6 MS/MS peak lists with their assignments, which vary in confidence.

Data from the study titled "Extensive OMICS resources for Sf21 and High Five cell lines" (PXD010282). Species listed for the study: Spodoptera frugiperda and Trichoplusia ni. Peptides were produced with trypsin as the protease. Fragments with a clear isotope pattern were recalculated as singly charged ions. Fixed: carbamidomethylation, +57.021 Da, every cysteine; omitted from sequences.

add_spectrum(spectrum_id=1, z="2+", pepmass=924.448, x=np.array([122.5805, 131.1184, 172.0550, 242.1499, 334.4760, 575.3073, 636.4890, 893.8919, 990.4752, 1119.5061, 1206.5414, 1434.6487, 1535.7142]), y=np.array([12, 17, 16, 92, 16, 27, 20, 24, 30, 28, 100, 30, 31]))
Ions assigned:
ion	m/z
b2+	242.1499
y5+	575.3073
y9+	990.4752
y10+	1119.5061
y11+	1206.5414
y13+	1434.6487
y14+	1535.7142
Putative IDs:
#1 IQATDLSEASQEAVEEK, 90%
Chemical formula: C76H126N20O33
Bond coverage: 7 of 16
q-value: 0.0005
Specificity: one end was not made by the enzyme

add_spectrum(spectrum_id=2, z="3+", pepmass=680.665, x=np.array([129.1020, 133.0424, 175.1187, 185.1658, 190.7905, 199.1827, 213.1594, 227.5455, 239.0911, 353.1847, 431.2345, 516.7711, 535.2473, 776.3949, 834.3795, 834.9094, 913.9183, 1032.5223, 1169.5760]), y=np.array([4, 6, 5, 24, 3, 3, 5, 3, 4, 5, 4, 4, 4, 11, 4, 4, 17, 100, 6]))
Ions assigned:
ion	m/z
immonium C(cam)	133.0424
y1+	175.1187
a2+	185.1658
b2+	213.1594
y3+	431.2345
y9++	516.7711
y14++	776.3949
y16++	913.9183
y9+	1032.5223
y10+	1169.5760
Putative IDs:
#1 LVCN[Deamidated]GPDLHPGANYVQQR selected as M+1, 90%
Chemical formula: C87H135N27O28S
Bond coverage: 6 of 17

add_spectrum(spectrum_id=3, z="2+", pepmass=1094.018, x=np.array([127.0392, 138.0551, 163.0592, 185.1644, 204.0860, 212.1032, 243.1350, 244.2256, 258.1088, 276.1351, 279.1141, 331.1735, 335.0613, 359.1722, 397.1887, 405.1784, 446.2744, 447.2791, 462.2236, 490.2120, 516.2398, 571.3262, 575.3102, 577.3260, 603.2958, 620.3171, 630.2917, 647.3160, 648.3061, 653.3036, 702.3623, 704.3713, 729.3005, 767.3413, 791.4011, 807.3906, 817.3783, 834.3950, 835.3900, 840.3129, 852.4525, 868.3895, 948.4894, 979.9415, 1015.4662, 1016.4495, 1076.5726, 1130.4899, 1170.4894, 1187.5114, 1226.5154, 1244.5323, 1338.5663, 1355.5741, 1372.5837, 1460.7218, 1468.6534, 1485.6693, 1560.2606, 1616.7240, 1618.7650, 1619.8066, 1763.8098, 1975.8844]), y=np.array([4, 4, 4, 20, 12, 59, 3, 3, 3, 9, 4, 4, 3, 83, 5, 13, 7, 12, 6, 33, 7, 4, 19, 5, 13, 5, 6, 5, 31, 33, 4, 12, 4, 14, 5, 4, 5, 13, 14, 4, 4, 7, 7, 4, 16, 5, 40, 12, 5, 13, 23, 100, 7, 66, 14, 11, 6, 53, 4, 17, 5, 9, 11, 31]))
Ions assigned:
ion	m/z
a2+	185.1644
PN internal	212.1032
PNF internal	359.1722
PNFM internal	490.2120
y6+	516.2398
b5+	571.3262
PNFML internal	603.2958
y7+	653.3036
b6+	702.3623
y8+	767.3413
y9+	868.3895
y10+	1015.4662
y11+	1130.4899
y12-NH3+	1170.4894
y12+	1187.5114
y13-H2O+	1226.5154
y13+	1244.5323
y14-NH3+	1355.5741
y14+	1372.5837
y15-NH3+	1468.6534
y15+	1485.6693
y16+	1616.7240
y17+	1763.8098
Putative IDs:
#1 VIPNFMLQGGDFTNHN[Ammonia-loss]GTGGK, 45%
#2 anything else, 55%

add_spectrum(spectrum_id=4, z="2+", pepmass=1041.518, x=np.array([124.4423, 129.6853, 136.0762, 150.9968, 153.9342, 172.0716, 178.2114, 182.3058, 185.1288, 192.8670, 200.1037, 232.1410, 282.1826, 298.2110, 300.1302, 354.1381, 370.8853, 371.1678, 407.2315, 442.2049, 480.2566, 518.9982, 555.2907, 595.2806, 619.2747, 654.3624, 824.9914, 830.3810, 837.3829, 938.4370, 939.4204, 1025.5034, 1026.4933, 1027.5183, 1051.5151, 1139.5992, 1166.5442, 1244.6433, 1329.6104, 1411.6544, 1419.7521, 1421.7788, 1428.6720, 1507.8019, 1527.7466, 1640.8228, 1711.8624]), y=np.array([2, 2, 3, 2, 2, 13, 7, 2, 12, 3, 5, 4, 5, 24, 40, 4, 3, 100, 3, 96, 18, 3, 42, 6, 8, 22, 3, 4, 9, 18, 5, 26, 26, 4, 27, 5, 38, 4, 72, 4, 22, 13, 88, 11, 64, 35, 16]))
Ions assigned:
ion	m/z
immonium Y	136.0762
b2+	172.0716
AI internal	185.1288
AQ internal	200.1037
y2+	232.1410
b3+	300.1302
b4-NH3+	354.1381
b4+	371.1678
b5+	442.2049
y4+	480.2566
b6+	555.2907
y5+	595.2806
b7+	654.3624
y7+	837.3829
y8+	938.4370
y9+	1051.5151
y10+	1166.5442
y11+	1329.6104
y12-NH3+	1411.6544
y12+	1428.6720
y13+	1527.7466
y14+	1640.8228
y15+	1711.8624
Putative IDs:
#1 [Carbamyl]-GAQAAIVVYDITNQDTFGR, 90%
Chemical formula: C90H140N26O31
Bond coverage: 14 of 18
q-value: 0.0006

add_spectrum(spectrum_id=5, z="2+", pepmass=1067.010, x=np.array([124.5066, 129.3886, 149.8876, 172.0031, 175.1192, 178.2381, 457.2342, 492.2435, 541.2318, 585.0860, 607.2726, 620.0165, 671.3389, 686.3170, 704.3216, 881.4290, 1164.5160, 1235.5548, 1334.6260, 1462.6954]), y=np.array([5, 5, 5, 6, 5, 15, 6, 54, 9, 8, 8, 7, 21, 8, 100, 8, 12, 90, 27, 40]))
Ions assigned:
ion	m/z
y1+	175.1192
y4+	492.2435
b6-NH3+	541.2318
y5+	607.2726
b7+	671.3389
y6-H2O+	686.3170
y6+	704.3216
b9-NH3+	881.4290
y10+	1164.5160
y11+	1235.5548
y12+	1334.6260
y13+	1462.6954
Putative IDs:
#1 DVTGANIQVASEMLPN[Deamidated]STER, 90%
Chemical formula: C87H145N25O35S
Bond coverage: 8 of 19
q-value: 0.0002

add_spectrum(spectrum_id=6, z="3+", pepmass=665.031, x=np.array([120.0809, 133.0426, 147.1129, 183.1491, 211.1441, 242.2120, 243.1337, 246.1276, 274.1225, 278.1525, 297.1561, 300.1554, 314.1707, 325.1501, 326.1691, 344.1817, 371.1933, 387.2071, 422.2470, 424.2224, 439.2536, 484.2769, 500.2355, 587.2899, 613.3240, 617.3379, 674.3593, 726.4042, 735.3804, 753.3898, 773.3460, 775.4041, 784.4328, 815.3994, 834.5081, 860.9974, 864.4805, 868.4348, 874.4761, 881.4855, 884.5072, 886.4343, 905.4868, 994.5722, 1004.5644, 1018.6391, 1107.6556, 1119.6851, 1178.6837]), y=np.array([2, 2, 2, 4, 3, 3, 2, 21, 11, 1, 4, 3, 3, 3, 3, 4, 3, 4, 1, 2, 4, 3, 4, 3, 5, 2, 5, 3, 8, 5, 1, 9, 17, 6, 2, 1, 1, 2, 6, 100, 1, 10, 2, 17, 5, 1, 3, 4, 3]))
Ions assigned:
ion	m/z
a1+	133.0426
y1+	147.1129
LP-CO internal	183.1491
LP internal	211.1441
IE internal	243.1337
a2+	246.1276
b2+	274.1225
ALD internal	300.1554
IEA internal	314.1707
ALDA internal	371.1933
b3+	387.2071
b5+	587.2899
y7+	784.4328
b7+	815.3994
y8+	881.4855
b8+	886.4343
y9+	994.5722
y10+	1107.6556
y11+	1178.6837
Putative IDs:
#1 CLIEALDAILPPARPTDK, 99%
Chemical formula: C88H149N23O27S
Bond coverage: 9 of 17
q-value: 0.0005